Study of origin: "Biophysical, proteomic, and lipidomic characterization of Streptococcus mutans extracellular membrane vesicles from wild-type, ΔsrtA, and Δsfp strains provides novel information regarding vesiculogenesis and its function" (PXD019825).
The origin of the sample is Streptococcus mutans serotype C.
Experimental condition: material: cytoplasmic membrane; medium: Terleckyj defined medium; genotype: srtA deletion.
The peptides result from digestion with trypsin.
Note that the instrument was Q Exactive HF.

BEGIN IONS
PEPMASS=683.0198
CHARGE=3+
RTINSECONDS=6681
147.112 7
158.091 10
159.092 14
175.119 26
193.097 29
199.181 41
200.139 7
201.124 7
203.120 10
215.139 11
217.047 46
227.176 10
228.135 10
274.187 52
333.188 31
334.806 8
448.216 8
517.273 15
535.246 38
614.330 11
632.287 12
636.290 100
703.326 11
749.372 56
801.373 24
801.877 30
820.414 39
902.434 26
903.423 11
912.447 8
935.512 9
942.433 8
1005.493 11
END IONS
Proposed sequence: LISWNIDSLNAALTSDSAR
Confidence: very high, 99%
Explained intensity: 63%; Residues whose order the peaks leave open: S3-N5, I6-L9, N10-A11, S17-A18
Annotation: y6 (636.290); y7 (749.372); a2 (199.181); y8 (820.414); y5 (535.246); y3 (333.188); y17-NH3^2 (902.434); y1 (175.119); immonium W (159.092); y10 (1005.493); LT internal (215.139); b5 (614.330); b2 (227.176); y1-NH3 (158.091); NI internal (228.135); b8-NH3 (912.447); y4 (448.216); NI-CO internal (200.139); IS internal (201.124)